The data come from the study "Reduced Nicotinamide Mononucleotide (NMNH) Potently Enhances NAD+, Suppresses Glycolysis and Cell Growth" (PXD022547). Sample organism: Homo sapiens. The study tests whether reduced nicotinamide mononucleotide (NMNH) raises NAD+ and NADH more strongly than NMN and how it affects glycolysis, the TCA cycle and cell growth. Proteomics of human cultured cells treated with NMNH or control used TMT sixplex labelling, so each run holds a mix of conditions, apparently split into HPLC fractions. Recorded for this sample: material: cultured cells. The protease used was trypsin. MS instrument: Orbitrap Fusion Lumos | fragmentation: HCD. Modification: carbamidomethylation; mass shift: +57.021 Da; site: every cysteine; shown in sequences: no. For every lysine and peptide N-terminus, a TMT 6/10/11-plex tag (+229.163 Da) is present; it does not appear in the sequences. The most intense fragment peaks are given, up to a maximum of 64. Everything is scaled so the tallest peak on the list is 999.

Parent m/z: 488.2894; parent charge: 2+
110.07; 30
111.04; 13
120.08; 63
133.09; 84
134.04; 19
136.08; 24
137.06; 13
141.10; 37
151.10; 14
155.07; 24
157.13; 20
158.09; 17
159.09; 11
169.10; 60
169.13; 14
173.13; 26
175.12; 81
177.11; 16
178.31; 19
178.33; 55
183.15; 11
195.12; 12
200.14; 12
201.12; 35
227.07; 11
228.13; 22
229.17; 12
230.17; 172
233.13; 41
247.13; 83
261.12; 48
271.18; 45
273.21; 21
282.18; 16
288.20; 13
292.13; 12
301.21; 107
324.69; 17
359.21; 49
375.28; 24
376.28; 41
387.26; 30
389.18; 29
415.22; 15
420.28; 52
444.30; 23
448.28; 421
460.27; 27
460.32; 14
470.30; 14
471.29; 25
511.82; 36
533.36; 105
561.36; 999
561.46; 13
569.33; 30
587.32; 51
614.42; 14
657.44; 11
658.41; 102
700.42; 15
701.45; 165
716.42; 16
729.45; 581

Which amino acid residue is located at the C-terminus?
D, that is, aspartate.

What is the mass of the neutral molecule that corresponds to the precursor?
The neutral mass is 974.564 Da, from (m/z − 1.00728) × 2.

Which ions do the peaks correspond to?
134.04 y1 +D
247.13 y2 +I
415.22 y4 +PA
301.21 b1 +A
448.28 b2 +F
561.36 b3 +I
658.41 b4 +P
729.45 b5 +A
273.21 a1
420.28 a2
533.36 a3
701.45 a5
141.10 internal-PA-CO
169.10 internal-PA
282.18 internal-IPA
120.08 imm F
230.17 cleaved tag

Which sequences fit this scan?
AFIPAID
Confidence: 95%

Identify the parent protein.
116 kDa U5 small nuclear ribonucleoprotein component (EFTUD2, Q15029), residues 873 to 879.

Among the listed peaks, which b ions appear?
b1, b2, b3, b4 and b5.